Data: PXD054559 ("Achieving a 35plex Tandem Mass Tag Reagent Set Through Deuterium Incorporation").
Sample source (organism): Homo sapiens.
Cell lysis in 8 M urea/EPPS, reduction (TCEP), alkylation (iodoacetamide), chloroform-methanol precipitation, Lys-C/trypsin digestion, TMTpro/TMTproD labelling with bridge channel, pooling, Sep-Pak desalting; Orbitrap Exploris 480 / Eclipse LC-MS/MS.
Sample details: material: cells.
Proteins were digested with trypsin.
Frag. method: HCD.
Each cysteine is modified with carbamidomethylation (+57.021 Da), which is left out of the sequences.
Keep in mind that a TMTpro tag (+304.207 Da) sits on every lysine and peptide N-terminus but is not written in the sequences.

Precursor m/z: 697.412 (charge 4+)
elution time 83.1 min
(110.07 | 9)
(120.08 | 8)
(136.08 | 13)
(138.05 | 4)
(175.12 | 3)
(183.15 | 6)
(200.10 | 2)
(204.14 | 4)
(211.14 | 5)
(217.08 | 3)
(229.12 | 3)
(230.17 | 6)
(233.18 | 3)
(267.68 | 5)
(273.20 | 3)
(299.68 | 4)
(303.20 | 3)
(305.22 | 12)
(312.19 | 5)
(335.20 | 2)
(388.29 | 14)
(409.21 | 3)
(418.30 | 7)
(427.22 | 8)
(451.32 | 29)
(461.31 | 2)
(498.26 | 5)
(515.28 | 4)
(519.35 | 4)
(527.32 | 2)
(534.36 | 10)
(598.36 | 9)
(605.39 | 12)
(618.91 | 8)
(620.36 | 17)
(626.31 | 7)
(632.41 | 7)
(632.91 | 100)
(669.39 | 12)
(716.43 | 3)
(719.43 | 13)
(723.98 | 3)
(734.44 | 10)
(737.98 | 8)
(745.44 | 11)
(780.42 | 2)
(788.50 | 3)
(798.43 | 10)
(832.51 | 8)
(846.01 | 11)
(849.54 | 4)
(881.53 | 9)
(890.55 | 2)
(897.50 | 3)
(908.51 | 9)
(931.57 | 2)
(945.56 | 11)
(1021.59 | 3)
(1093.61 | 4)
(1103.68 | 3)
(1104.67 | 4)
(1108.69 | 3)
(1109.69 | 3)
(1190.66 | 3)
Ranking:
1. LSDVLKPLTDAQVEAM[+15.9949]K [almost certain]
PTMs: oxidation on M16
Share of listed intensity explained: 70%
Source protein: Symplekin (SYMPK, Q92797)
Protein positions: 546-562
Neutral mass: 2785.619 Da
Peak assignments: 451.32: y1 | 598.36: y2 | 299.68: y2++ | 669.39: y3 | 335.20: y3++ | 798.43: y4 | 897.50: y5 | 418.30: b1 | 620.36: b3 | 719.43: b4 | 832.51: b5 | 632.91: b6++ | 737.98: b8++ | 788.50: b9++ | 846.01: b10++ | 881.53: b11++ | 945.56: b12++ | 534.36: y2-CH4SO | 267.68: y2-CH4SO++ | 605.39: y3-CH4SO | 303.20: y3-CH4SO++ | 734.44: y4-CH4SO | 780.42: y4-H2O | 183.15: int. PL-CO | 200.10: int. AQ | 211.14: int. PL | 217.08: int. TD | 229.12: int. VE | 312.19: int. PLT | 427.22: int. PLTD | 498.26: int. PLTDA | 626.31: int. PLTDAQ | 305.22: cleaved tag